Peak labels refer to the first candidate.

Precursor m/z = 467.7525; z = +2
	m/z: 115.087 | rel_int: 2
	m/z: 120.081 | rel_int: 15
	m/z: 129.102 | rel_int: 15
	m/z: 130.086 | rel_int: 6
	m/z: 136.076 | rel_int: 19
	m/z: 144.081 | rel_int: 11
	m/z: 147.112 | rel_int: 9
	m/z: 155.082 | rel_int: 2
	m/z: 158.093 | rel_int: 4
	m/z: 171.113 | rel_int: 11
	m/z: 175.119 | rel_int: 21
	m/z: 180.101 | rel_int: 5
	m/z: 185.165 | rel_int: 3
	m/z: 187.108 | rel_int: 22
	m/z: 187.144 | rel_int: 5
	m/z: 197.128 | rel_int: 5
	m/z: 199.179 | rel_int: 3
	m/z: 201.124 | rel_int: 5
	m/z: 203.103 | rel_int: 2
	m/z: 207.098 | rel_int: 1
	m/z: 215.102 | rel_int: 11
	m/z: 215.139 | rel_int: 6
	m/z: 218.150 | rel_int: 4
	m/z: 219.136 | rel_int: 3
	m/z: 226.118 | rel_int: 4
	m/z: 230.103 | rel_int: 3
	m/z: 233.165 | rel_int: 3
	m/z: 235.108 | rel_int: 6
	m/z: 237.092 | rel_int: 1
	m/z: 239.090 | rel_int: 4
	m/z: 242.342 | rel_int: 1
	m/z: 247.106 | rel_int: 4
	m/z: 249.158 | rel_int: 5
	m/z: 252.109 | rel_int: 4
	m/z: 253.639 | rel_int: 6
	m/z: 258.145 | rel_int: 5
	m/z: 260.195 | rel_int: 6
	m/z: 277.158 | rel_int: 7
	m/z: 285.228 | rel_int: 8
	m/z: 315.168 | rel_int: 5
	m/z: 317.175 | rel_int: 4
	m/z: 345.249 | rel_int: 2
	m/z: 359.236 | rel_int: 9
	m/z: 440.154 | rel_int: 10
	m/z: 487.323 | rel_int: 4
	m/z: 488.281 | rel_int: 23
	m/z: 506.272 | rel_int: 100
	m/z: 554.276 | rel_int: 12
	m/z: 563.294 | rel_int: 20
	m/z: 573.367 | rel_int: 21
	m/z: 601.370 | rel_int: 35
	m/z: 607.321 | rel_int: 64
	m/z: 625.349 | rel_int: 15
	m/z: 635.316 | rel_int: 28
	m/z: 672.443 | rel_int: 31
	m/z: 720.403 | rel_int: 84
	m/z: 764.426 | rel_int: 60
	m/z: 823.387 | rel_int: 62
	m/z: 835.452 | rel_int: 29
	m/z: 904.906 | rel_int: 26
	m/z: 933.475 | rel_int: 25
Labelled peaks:
ion	m/z
y(1) +R	175.119
y(4) +PFS	506.272
y(4)(2+)	253.639
y(5) +T	607.321
y(6) +I	720.403
b(2) +DV	215.102
y(1)-NH3	158.093
a(2)	187.108
immonium F	120.081
ID: DVITPFSR
Conf.: fairly confident
Chemical formula: C42H67N11O13
Calculated mass: 933.4920 Da
Precursor mass error: -1.6 ppm
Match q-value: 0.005
Source protein: Uncharacterized protein (CHLRE_09g396438v5, A0A2K3DEL6)
Protein positions: 29-36
Organism: Chlamydomonas reinhardtii
Observed mass: 933.490 Da
Residues whose order the peaks leave open: D1-V2, P5-S7

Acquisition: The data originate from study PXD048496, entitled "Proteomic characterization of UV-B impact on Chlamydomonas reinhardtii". Sample source (organism): Chlamydomonas reinhardtii. Experimental condition: material: cells, membrane-enriched pellet; treatment: UV-B; time: 16 h; medium: High Salt Medium. Enzyme used for proteolysis: trypsin. Analysis was carried out on Q Exactive HF.